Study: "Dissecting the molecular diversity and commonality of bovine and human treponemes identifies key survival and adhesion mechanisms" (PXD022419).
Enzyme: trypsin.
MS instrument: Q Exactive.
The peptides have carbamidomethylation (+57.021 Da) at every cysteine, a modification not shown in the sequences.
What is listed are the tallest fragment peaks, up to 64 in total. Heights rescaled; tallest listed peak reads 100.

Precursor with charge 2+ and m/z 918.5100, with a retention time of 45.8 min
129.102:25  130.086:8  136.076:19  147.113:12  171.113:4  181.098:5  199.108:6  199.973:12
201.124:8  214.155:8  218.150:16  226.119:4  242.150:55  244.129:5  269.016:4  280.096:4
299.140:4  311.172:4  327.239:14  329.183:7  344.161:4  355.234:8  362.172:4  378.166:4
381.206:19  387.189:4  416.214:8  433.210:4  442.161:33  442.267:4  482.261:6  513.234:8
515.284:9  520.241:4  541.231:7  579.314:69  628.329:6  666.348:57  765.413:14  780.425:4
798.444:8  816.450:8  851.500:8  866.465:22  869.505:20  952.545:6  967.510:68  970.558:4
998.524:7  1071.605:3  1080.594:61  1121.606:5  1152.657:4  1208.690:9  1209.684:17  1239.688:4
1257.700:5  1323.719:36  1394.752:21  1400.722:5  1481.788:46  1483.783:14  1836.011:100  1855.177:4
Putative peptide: AGIISADKLTTVSPTYAK (confidence 99%)
PTMs: none; Chemical formula: C82H138N20O27; Precursor mass error: +0.8 ppm; Explained intensity: 79%; Backbone bonds with an ion: 14 of 17; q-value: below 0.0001; Protein: Glycogen synthase (glgA, A0A0B7GT63); Precursor neutral mass: 1835.005 Da; Residues the ladder does not order: A1-I3, T15-Y16
Matched peaks:
129.102:25[y1-H2O]  130.086:8[y1-NH3]  136.076:19[immonium Y]  147.113:12[y1]  171.113:4[int GI]  181.098:5[int PT-H2O]  199.108:6[int PT]  199.973:12[n/a]
201.124:8[y2-NH3]  214.155:8[a3]  218.150:16[y2]  226.119:4[n/a]  242.150:55[b3]  244.129:5[int DK]  269.016:4[n/a]  280.096:4[n/a]
299.140:4[n/a]  311.172:4[n/a]  327.239:14[a4]  329.183:7[n/a]  344.161:4[int PTY-H2O]  355.234:8[b4]  362.172:4[int PTY]  378.166:4[n/a]
381.206:19[n/a]  387.189:4[int ISAD]  416.214:8[n/a]  433.210:4[int PTYA]  442.161:33[n/a]  442.267:4[b5]  482.261:6[y4]  513.234:8[n/a]
515.284:9[n/a]  520.241:4[n/a]  541.231:7[n/a]  579.314:69[y5]  628.329:6[b7]  666.348:57[y6]  765.413:14[y7]  780.425:4[n/a]
798.444:8[n/a]  816.450:8[n/a]  851.500:8[b9-H2O]  866.465:22[y8]  869.505:20[b9]  952.545:6[b10-H2O]  967.510:68[y9]  970.558:4[b10]
998.524:7[n/a]  1071.605:3[b11]  1080.594:61[y10]  1121.606:5[n/a]  1152.657:4[b12-H2O]  1208.690:9[y11]  1209.684:17[n/a]  1239.688:4[b13-H2O]
1257.700:5[b13]  1323.719:36[y12]  1394.752:21[y13]  1400.722:5[n/a]  1481.788:46[y14]  1483.783:14[n/a]  1836.011:100[prec]  1855.177:4[n/a]